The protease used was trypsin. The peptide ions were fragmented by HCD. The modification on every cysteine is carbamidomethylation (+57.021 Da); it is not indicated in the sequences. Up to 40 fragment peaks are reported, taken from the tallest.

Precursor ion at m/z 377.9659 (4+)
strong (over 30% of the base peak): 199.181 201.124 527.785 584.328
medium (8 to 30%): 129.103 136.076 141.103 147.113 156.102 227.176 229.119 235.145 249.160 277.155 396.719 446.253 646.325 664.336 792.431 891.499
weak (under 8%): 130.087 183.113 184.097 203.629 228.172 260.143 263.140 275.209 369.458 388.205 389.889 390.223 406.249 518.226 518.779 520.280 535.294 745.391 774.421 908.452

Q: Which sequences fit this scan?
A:
1. DIILYVKEEMKK (high, 99%)

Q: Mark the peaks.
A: 129.103 y_1-H2O; 130.087 y_1-NH3; 136.076 imm. Y; 147.113 y_1; 199.181 internal-II-CO; 201.124 a_2; 203.629 y_3^2; 227.176 internal-II; 228.172 internal-VK; 229.119 b_2; 235.145 internal-YV-CO; 249.160 internal-LY-CO; 260.143 internal-MK; 263.140 internal-YV; 275.209 y_2; 277.155 internal-LY; 388.205 y_6-NH3^2; 389.889 y_9^3; 390.223 y_9^3 13C; 396.719 y_6^2; 406.249 y_3; 446.253 y_7^2; 518.226 internal-KEEM; 518.779 y_8-H2O^2; 520.280 internal-YVKE; 527.785 y_8^2; 535.294 y_4; 584.328 y_9^2; 646.325 y_5-H2O; 664.336 y_5; 774.421 y_6-H2O; 792.431 y_6; 891.499 y_7

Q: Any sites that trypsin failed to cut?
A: 2 (after K7 and K11).

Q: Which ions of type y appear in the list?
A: y1, y2, y3, y4, y5, y6, y7, y8 and y9.

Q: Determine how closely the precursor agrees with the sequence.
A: The deviation from the calculated m/z of 377.9653 is +1.6 ppm.